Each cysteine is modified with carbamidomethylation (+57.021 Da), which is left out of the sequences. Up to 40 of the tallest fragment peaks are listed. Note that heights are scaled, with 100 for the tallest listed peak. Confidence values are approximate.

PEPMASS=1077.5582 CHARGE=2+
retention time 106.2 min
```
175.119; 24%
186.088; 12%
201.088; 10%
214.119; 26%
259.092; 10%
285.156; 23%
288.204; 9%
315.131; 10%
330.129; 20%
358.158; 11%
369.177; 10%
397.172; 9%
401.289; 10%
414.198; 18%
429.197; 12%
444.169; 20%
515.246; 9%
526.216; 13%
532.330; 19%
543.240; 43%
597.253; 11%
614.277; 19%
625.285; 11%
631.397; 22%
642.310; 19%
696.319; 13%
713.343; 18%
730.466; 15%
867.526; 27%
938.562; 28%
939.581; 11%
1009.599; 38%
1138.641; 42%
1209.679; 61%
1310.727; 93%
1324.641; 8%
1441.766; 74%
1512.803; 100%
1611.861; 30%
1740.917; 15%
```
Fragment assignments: y1 at 175.119, y2 at 288.204, y3 at 401.289, y4 at 532.330, y5 at 631.397, y6 at 730.466, y7 at 867.526, y8 at 938.562, y9 at 1009.599, y10 at 1138.641, y11 at 1209.679, y12 at 1310.727, y13 at 1441.766, y14 at 1512.803, y15 at 1611.861, y16 at 1740.917, b2 at 214.119, b3 at 285.156, b4 at 414.198, b5 at 543.240, b6 at 642.310, b7 at 713.343, b4-NH3 at 397.172, b5-NH3 at 526.216, b6-NH3 at 625.285, b7-NH3 at 696.319, a5 at 515.246, internal NA at 186.088, internal AE at 201.088, internal EE at 259.092, internal NAE at 315.131, internal AEE at 330.129, internal AEEV at 429.197
Proposed peptide: VNAEEVAMTAEAAHVVMLLR
Match confidence: 99%
Chemical formula: C92H156N26O29S2; Explained intensity: 91%; Bond coverage: 18 of 19; Measured neutral mass: 2153.102 Da; Residues the ladder does not order: V1-N2

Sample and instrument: Sample origin: Myxococcus xanthus DK 1622. Conditions of this sample: strain: DK1622 derivative. The digest was prepared with trypsin. Spectra from Q Exactive.